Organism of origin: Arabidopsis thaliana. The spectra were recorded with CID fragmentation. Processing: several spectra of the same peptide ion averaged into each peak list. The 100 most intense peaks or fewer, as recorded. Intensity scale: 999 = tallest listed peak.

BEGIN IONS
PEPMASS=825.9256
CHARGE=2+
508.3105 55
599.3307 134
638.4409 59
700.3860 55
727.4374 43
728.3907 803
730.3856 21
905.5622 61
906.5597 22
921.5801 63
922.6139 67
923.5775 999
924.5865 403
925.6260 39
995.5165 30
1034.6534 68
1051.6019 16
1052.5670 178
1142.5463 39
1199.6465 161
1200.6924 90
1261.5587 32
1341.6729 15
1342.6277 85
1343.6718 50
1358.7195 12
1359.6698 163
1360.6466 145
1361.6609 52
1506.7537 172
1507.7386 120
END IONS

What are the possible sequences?
[+144.1021]-FC[+57.0215]FEPTSFTVK[+144.1021] (near certain, 99%)

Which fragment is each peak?
  1052.5670 y8+
  1199.6465 y9+
  1261.5587 b9+
  1341.6729 y10-H2O+
  1342.6277 b10-H2O+
  1359.6698 y10+
  1360.6466 b10+
  1361.6609 b10+ isotope

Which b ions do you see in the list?
b9 and b10.

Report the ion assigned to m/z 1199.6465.
m/z 1199.6465 is assigned as y9+, that is, the last 9 residues (FEPTSFTVK), charge 1+.

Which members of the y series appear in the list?
y8, y9 and y10.